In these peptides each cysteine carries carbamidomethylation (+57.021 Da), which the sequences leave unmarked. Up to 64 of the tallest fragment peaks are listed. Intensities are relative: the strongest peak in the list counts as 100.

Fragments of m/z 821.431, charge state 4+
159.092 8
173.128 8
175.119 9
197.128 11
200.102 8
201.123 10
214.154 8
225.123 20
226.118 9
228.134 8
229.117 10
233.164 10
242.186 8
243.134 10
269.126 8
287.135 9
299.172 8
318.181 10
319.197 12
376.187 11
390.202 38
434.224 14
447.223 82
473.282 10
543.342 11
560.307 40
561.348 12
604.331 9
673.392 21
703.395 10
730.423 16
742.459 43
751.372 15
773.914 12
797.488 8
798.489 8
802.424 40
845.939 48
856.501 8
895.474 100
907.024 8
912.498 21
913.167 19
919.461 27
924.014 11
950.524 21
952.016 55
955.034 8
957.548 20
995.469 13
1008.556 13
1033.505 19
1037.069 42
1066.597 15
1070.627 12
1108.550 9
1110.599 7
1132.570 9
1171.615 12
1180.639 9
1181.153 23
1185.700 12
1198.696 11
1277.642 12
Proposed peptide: LRPLSYPQTDVFLICFSLVNPASFENVR
Match confidence: probable
Alternative assignments: -
Share of listed intensity explained: 10%; Cleavages seen: 7 of 27; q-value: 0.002; Order taken from the database: L1-Y6, P7-D10, V11-L18, P21-A22, S23-V27
Interpreted peaks: y1+ = 175.12, y6++ = 376.19, b6+ = 730.42, y6+ = 751.37, y8+ = 919.46, y9+ = 1033.51, y10+ = 1132.57, b10+ = 1171.62

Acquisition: Source species: Drosophila melanogaster. Sample details: material: ovary; genotype: transgenic Zucchini-TurboID; treatment: bait: Zucchini-TurboID; extract: streptavidin-enriched biotinylated peptides. Digest: trypsin. The fragmentation method was HCD, and the measurements were made on Orbitrap Eclipse.